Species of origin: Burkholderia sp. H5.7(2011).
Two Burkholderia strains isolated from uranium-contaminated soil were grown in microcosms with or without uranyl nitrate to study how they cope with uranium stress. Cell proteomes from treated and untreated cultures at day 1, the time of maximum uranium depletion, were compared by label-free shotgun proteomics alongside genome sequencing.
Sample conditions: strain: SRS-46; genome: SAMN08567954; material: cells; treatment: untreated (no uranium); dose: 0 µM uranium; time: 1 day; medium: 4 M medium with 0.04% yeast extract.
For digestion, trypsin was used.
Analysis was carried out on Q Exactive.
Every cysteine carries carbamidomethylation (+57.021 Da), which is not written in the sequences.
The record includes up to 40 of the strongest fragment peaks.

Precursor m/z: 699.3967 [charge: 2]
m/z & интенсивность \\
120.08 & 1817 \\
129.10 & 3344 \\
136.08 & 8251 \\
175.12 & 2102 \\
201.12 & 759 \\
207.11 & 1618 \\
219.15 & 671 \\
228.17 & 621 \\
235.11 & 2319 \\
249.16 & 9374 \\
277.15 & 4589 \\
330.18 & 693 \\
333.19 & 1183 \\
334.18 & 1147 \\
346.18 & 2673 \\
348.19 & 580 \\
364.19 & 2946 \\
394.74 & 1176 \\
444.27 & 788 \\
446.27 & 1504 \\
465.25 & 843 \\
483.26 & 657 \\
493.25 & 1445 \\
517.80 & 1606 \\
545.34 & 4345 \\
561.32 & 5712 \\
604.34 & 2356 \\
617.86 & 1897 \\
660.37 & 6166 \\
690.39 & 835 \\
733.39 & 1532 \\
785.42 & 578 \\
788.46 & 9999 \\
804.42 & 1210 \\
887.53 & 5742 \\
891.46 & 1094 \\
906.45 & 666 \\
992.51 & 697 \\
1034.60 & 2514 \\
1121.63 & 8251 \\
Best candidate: YLSFVKDVLASR
Certainty: 99%
Lower-ranked matches: none in contention
Mods: none; Molecular formula: C65H104N16O18; Monoisotopic mass: 1396.7715 Da; Matched intensity: 87%; Residues whose order the peaks leave open: A10-S11
Interpreted peaks: 175.12 = y_1, 333.19 = y_3, 446.27 = y_4, 545.34 = y_5, 660.37 = y_6, 788.46 = y_7, 394.74 = y_7++, 887.53 = y_8, 444.27 = y_8++, 1034.60 = y_9, 517.80 = y_9++, 1121.63 = y_10, 561.32 = y_10++, 617.86 = y_11++, 277.15 = b_2, 364.19 = b_3, 346.18 = b_3-H2O, 493.25 = b_4-H2O, 249.16 = a_2, 690.39 = prec-H2O++, 201.12 = int. LS, 207.11 = int. SF-CO, 228.17 = int. VK, 235.11 = int. SF, 330.18 = int. LSF-H2O, 334.18 = int. SFV, 348.19 = int. LSF, 120.08 = imm F, 136.08 = imm Y